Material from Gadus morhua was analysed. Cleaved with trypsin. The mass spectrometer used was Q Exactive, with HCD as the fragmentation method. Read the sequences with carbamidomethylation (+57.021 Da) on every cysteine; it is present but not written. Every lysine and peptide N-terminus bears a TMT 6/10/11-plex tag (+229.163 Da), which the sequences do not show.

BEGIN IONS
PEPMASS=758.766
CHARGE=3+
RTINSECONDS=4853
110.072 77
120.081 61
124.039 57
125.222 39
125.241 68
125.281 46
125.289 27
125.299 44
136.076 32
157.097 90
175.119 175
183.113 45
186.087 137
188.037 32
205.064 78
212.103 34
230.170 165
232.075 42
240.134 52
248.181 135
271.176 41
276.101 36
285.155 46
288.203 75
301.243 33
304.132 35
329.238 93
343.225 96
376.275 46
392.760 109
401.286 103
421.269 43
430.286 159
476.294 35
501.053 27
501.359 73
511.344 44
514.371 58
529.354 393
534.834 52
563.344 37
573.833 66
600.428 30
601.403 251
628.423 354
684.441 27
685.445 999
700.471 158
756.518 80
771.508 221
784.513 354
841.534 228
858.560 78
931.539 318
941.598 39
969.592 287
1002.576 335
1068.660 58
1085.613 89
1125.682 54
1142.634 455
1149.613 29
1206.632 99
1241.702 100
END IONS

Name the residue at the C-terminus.
The residue is arginine (R).

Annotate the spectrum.
y1 175.12
y2 288.20
y3 401.29
y4 514.37
y5 601.40
y6 700.47
y7 771.51
y8 931.54
y9 1002.58
y10 1149.61
y11 1206.63
b1 329.24
b2 430.29
b3 529.35
b4 628.42
b5 685.45
b6 784.51
b7 841.53
b8 969.59
b9 1068.66
b10 1125.68
y2-NH3 271.18
y10-CH4SO 1085.61
y11-CH4SO 1142.63
y12-CH4SO 1241.70
b3-H2O 511.34
a1 301.24
a3 501.36
a4 600.43
a6 756.52
a8 941.60
internal VG 157.10
internal GQ 186.09
internal GM(+15.99) 205.06
internal AC 232.08
internal GM(+15.99)A 276.10
internal VGQ 285.16
internal VGM(+15.99) 304.13
cleaved tag 230.17

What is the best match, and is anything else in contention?
VTVVGVGQVGM(+15.99)ACAVSILLR
Reliability: 99%

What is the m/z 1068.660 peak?
The ion at m/z 1068.660 is b9, corresponding to the first 9 residues (VTVVGVGQV), charge 1+.